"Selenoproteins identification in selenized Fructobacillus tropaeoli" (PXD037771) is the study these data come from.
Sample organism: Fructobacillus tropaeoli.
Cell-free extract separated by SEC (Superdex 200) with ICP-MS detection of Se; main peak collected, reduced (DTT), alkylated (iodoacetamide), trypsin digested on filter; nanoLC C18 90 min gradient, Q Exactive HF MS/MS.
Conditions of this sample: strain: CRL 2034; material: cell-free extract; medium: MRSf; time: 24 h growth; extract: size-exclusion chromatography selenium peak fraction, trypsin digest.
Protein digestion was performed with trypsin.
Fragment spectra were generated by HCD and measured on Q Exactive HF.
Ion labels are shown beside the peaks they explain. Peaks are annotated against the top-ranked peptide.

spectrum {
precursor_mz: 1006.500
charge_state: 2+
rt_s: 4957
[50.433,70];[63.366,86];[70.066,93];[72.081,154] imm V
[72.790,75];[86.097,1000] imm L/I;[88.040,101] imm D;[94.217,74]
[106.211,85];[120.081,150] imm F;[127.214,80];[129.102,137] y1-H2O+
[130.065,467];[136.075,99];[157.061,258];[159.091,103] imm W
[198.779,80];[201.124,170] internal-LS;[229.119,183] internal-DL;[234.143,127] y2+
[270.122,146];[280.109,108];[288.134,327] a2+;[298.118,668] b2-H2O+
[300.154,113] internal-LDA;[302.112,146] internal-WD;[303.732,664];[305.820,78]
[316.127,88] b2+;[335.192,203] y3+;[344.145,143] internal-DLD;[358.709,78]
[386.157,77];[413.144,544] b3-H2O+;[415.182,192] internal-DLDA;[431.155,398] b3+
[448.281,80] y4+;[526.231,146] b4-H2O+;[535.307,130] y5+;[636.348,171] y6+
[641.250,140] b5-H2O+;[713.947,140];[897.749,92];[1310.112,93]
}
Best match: EWDLDALSAFVETSLTSK (90%)
Molecular formula: C90H138N20O32
Calculated mass: 2010.9786 Da
Bonds covered: 7 of 17
From protein: Protein translocase subunit SecA (secA, A0ABM9MYS3)
Position in protein: 682-699
Species: Fructobacillus tropaeoli
Stretches of unproven order: E1-W2, L4-E12, S17-K18